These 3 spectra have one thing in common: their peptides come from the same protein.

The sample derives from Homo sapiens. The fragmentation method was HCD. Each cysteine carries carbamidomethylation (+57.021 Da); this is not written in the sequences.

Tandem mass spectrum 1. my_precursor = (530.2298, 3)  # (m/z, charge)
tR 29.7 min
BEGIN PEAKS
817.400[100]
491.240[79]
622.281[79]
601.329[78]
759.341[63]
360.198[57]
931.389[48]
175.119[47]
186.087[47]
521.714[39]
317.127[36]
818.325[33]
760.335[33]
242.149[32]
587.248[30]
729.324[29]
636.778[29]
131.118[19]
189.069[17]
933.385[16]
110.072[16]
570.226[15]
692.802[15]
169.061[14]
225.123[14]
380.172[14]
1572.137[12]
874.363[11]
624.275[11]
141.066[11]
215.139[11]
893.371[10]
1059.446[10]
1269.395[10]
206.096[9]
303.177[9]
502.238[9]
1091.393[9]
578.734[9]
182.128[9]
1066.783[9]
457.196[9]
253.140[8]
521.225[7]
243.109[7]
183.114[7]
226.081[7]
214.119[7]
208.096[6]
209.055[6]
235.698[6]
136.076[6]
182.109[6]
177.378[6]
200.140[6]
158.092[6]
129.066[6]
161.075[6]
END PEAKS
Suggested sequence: MGQVNQGN(+0.98)HMMGQR
P(correct): 99%
Explained peaks: 110.072 (imm(H)); 158.092 (y1-NH3); 161.075 (a2); 175.119 (y1); 186.087 (internal GQ); 189.069 (b2); 214.119 (internal VN); 243.109 (internal NQ); 303.177 (y2); 317.127 (b3); 360.198 (y3); 380.172 (y6++); 491.240 (y4); 521.714 (y9-NH3++); 578.734 (y10-NH3++); 587.248 (y10++); 622.281 (y5); 636.778 (y11++); 729.324 (y13++); 759.341 (y6); 874.363 (y7); 931.389 (y8); 1059.446 (y9)

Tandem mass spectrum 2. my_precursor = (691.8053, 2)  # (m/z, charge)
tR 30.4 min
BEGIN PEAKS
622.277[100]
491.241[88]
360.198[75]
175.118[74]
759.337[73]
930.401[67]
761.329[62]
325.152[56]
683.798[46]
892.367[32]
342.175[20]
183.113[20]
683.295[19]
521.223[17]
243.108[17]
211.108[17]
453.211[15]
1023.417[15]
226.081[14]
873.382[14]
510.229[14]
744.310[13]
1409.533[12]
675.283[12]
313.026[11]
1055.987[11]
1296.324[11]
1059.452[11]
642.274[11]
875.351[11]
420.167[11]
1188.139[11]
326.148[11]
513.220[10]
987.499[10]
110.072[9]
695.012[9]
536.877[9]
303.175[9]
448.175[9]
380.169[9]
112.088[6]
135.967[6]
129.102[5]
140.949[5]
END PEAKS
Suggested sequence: (-17.03)-QVNQGNHMMGQR
P(correct): 99%
Explained peaks: 110.072 (imm(H)); 112.088 (imm(R-NH3)); 175.118 (y1); 183.113 (a2); 211.108 (b2); 243.108 (internal NQ); 303.175 (y2); 325.152 (b3); 342.175 (internal VNQ); 360.198 (y3); 380.169 (y6++); 453.211 (b4); 491.241 (y4); 510.229 (b5); 521.223 (y9-NH3++); 622.277 (y5); 683.295 (precursor-NH3++); 744.310 (b7-NH3); 759.337 (y6); 761.329 (b7); 873.382 (y7); 875.351 (b8-NH3); 892.367 (b8); 930.401 (y8); 1023.417 (b9)

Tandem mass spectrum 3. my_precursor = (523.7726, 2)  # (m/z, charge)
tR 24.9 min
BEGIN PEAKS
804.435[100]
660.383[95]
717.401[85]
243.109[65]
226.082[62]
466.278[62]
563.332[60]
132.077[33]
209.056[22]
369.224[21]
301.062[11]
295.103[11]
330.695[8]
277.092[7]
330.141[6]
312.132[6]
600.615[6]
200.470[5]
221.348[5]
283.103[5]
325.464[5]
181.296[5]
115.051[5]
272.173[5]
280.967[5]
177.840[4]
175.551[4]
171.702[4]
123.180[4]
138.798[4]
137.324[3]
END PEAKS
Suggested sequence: NQSGPPPPPR
P(correct): 99%
Explained peaks: 226.082 (b2-NH3); 243.109 (b2); 272.173 (y2); 312.132 (b3-H2O); 330.141 (b3); 330.695 (y6++); 369.224 (y3); 466.278 (y4); 563.332 (y5); 660.383 (y6); 717.401 (y7); 804.435 (y8)

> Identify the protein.
Protein SSXT (SS18, Q15532).

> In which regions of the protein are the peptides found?
NQSGPPPPPR (91-100), MGQVNQGNHMMGQR (235-248), QVNQGNHMMGQR (237-248).

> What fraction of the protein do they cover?
The protein has 418 residues and they cover 24 of them (6%).